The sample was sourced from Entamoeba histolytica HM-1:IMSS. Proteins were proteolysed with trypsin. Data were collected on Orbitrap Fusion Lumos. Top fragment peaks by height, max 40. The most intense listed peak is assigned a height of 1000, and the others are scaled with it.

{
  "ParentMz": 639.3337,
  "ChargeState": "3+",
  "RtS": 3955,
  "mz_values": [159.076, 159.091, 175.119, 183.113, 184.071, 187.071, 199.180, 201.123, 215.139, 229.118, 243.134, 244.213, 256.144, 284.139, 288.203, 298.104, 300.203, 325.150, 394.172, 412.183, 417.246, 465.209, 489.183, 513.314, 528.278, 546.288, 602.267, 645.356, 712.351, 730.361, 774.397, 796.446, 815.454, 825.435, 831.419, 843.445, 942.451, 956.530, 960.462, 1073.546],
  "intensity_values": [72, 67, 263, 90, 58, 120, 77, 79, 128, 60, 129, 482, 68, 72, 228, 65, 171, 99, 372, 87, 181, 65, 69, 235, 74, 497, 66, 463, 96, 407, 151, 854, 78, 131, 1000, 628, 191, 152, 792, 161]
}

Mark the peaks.
175.119	y1 +R
288.203	y2 +L
417.246	y3 +E
546.288	y4 +E
645.356	y5 +V
774.397	y6 +E
831.419	y7 +G
960.462	y8 +E
1073.546	y9 +I
730.361	b6
843.445	b7 +I
956.530	b8 +I
528.278	y4-H2O
942.451	y8-H2O
712.351	b6-H2O
825.435	b7-H2O
815.454	a7
159.076	int. EG-CO
187.071	int. EG
201.123	int. EV-CO
215.139	int. EI-CO
229.118	int. EV
243.134	int. EI
489.183	int. EETE

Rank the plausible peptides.
1. IKEETEIIEGEVEELR - 0.99